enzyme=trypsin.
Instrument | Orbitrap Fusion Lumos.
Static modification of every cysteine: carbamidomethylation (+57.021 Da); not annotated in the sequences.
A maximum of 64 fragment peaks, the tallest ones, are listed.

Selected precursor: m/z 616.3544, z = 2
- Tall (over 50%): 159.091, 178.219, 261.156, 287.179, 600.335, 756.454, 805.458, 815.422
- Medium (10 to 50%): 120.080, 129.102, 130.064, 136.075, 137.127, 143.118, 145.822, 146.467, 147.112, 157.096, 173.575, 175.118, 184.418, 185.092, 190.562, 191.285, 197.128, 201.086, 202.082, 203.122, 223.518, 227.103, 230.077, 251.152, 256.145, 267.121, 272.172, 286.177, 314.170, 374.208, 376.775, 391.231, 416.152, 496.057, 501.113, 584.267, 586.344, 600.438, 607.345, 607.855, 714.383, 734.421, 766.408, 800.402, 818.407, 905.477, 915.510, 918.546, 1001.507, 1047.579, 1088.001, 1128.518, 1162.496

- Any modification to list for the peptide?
  No.

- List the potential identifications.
  EALLASQKPFK
Confidence: 99%

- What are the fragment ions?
  147.11 y1, 391.23 y3, 734.42 y6, 805.46 y7, 918.55 y8, 201.09 b2, 314.17 b3, 129.10 y1-18, 374.21 y3-17, 286.18 a3, 607.35 p-18(2+), 120.08 immonium F

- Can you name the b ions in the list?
  b2 and b3.

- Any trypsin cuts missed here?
  No missed cleavages.